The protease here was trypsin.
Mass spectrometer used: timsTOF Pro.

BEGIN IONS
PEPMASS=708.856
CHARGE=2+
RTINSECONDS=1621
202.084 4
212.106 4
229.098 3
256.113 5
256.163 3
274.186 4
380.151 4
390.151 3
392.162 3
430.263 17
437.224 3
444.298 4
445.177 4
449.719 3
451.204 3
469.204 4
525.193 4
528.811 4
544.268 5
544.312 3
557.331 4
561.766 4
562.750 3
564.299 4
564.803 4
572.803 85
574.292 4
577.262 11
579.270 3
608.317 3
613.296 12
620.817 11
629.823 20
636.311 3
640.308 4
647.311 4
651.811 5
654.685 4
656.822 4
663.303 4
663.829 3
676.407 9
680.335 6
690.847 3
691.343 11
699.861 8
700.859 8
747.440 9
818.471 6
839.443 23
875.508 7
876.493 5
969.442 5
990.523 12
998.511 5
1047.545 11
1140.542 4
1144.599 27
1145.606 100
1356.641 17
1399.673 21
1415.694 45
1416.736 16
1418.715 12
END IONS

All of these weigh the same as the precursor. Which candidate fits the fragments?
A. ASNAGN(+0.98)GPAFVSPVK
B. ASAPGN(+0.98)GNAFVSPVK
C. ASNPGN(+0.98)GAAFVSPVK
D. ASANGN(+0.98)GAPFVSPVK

Result: C, ASNPGN(+0.98)GAAFVSPVK.

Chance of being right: 99%
Fragment assignments:
430.263 y4
676.407 y6
747.440 y7
818.471 y8
990.523 y10
1047.545 y11
1144.599 y12
572.803 y12^2
629.823 y13^2
620.817 y13-18^2
525.193 b6-17
969.442 b11-18
469.204 internal PGN(+0.98)GAA